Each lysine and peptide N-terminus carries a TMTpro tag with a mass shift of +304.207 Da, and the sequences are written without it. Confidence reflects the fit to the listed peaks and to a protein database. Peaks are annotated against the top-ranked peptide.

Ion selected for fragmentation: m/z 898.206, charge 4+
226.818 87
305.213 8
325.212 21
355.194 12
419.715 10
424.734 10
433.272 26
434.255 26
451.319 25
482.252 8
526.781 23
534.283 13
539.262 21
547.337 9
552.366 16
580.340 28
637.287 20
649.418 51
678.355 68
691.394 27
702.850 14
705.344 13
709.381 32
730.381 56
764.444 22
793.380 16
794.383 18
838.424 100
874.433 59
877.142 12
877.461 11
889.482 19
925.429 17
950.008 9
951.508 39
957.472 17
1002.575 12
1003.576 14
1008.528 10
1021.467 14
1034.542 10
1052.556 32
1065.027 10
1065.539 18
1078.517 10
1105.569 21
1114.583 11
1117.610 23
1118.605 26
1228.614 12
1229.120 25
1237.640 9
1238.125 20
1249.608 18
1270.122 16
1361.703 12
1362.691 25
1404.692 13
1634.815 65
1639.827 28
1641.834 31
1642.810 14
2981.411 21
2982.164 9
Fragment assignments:
y6	730.381
y8	874.433
y9	1021.467
b1	433.272
b2	580.340
b3	709.381
b4	838.424
b5	951.508
b6	1052.556
b11^2	950.008
b13^2	1065.027
b14^2	1114.583
b16^2	1228.614
y9-CH4SO	957.472
b6-H2O	1034.542
b14-H2O^2	1105.569
whole tag	305.213
b16^2 13C	1229.120
First choice: QFEEITPGMEKDDVLDLM(+15.99)GSPTQTQR - confident
Calculated monoisotopic mass: 3588.7937 Da
Intensity explained: 34%
Backbone bonds with an ion: 13 of 25
Protein match: Putative lipoprotein (Bd0275, Q6MR26)
Location: 26-51
Organism: Bdellovibrio bacteriovorus
Precursor neutral mass: 3588.795 Da

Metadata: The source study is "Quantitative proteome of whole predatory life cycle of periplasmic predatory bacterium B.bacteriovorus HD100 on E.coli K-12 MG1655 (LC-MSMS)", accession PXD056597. Sample origin: Bdellovibrio bacteriovorus HD100. Proteolysis was carried out with trypsin. Source instrument: Orbitrap Fusion Lumos.